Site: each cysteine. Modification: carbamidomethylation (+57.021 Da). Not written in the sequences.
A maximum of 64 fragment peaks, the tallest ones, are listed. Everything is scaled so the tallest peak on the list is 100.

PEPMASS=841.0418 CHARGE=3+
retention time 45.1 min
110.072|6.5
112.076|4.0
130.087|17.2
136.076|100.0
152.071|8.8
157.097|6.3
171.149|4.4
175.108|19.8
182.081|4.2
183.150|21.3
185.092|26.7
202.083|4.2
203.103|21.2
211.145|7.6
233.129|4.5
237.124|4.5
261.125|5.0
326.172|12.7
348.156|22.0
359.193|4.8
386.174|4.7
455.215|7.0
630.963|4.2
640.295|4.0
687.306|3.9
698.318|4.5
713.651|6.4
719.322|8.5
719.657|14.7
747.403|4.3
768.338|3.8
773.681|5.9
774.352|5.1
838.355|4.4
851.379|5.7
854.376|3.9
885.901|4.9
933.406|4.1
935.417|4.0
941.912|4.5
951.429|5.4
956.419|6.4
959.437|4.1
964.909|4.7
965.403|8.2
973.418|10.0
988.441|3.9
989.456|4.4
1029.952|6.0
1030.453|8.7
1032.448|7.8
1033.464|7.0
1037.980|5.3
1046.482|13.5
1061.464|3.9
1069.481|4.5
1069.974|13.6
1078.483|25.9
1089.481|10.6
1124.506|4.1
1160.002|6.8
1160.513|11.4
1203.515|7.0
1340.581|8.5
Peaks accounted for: y1 182.081, y3 386.174, y7 838.355, y8 935.417, y9 1032.448, y10 1089.481, y11 1203.515, y12 1340.581, y15++ 851.379, y17++ 973.418, y18++ 1029.952, y19++ 1078.483, y19+++ 719.322, y20++ 1160.002, y20+++ 773.681, b2 203.103, y17-NH3++ 964.909, y19-CH4SO++ 1046.482, y19-H2O++ 1069.481, y19-NH3++ 1069.974, b2-H2O 185.092, b3-H2O 348.156, b17-NH3++ 959.437, a2 175.108, int(PI-CO) 183.150, int(NS) 202.083, int(PI) 211.145, int(YP-CO) 233.129, int(YP) 261.125, int(PID) 326.172, int(PIDE) 455.215, imm H 110.072, imm Y 136.076, y19+++ 13C 719.657, y17-NH3++ 13C 965.403, y18++ 13C 1030.453, y20++ 13C 1160.513
Match: TTYPIDETM(ox)IHNGPPHNSNFGY (99%)
Calculated mass: 2520.1016 Da | Mass error: +0.8 ppm | Cleavages seen: 13 of 21 | Protein: GDP-L-fucose synthase (GFUS, Q13630) | Position in protein: 122-143 | Species: Homo sapiens | Measured neutral mass: 2520.104 Da | Order not fixed by the main ion series: D6-E7, T8-I10, H16-N19, F20-G21

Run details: Sample: Homo sapiens. Fragmentation | HCD.